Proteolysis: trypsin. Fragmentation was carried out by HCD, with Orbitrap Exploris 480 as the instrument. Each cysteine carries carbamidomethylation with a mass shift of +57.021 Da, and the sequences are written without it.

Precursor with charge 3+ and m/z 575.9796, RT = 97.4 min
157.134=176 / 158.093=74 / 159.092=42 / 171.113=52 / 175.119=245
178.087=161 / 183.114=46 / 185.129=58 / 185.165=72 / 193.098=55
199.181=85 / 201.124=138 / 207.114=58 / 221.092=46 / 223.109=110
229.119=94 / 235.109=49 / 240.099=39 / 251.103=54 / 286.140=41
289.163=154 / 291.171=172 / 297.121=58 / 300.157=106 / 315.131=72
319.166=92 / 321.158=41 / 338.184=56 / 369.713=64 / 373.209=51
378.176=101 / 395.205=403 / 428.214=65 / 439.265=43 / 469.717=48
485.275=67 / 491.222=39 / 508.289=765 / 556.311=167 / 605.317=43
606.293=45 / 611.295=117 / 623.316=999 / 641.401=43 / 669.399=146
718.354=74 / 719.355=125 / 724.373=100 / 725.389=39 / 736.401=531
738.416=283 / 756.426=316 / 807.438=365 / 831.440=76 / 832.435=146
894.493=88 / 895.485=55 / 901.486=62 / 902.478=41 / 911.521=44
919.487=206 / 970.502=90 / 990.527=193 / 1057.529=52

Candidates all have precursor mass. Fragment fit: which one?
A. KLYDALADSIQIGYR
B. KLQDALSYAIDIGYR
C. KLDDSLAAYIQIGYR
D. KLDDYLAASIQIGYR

Option B.

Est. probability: 0.99
Peak assignments:
ion	m/z
y5	623.32
y4	508.29
y6	736.40
y3	395.21
y7	807.44
b7	756.43
b7-H2O	738.42
y1	175.12
b8	919.49
b9	990.53
int(AL-CO)	157.13
b5	556.31
b6	669.40
int(LS)	201.12
int(SY-CO)	223.11
int(DAL)	300.16
y3-NH3	378.18
int(ID)	229.12
y8	970.50
y1-NH3	158.09
int(QDA)	315.13
b4	485.28
int(LQDA)	428.21
b7-H2O 2+	369.71
b8-H2O	901.49
int(AL)	185.13
int(YA-CO)	207.11
y2	338.18
int(GY-CO)	193.10
int(SY)	251.10
y9	1057.53
int(IG)	171.11
int(YA)	235.11
int(LS-H2O)	183.11
int(GY)	221.09
y5-NH3	606.29
a6	641.40
int(DIG)	286.14
y2-NH3	321.16